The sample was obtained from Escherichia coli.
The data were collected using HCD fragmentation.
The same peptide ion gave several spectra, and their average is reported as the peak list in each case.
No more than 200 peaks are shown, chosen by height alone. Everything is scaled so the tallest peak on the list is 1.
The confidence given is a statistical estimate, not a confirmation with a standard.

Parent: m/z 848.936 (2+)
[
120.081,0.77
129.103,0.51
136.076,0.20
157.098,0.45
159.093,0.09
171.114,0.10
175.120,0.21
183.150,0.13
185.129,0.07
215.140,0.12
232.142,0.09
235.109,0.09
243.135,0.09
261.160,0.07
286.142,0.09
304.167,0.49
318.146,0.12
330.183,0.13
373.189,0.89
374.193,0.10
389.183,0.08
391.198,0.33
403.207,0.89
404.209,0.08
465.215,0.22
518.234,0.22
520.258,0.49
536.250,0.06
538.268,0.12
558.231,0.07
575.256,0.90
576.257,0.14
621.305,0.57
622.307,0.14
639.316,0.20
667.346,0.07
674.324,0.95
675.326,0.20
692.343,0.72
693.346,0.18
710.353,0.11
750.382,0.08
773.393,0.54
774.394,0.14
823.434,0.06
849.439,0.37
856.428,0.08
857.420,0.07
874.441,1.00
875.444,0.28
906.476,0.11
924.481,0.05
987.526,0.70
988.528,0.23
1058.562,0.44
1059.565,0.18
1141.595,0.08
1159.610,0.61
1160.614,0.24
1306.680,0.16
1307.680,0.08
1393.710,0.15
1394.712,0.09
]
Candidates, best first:
- (+43.01)-IFSFTALTVVGDGNGR, 99%
Modifications: carbamylation on the N-terminus | Molecular formula: C75H117N21O24 | Share of listed intensity explained: 89% | Cleavages seen: 14 of 15 | Source protein: Small ribosomal subunit protein uS5 (rpsE, P0A7W1) | Organism: Escherichia coli
Fragment ions: y1+ (175.120); y2+ (232.142); y4+ (403.207); y5+ (518.234); y6+ (575.256); y7+ (674.324); y8+ (773.393); y9+ (874.441); y10+ (987.526); y11+ (1058.562); y12+ (1159.610); y13+ (1306.680); y14+ (1393.710); b1+ (157.098); b2+ (304.167); b3+ (391.198); b4+ (538.268); b5+ (639.316); b6+ (710.353); b7+ (823.434); b8+ (924.481); y6-NH3+ (558.231); y9-H2O+ (856.428); y9-NH3+ (857.420); y12-H2O+ (1141.595); b3-H2O+ (373.189); b4-H2O+ (520.258); b5-H2O+ (621.305); b6-H2O+ (692.343); b8-H2O+ (906.476); a1+ (129.103); internal-AL (185.129); internal-LT (215.140); internal-FS (235.109); imm. F (120.081); b3-H2O+ 13C (374.193); y4+ 13C (404.209); y6+ 13C (576.257); b5-H2O+ 13C (622.307); y7+ 13C (675.326); b6-H2O+ 13C (693.346); y8+ 13C (774.394); y9+ 13C (875.444); y10+ 13C (988.528); y11+ 13C (1059.565); y12+ 13C (1160.614); y13+ 13C (1307.680); y14+ 13C (1394.712)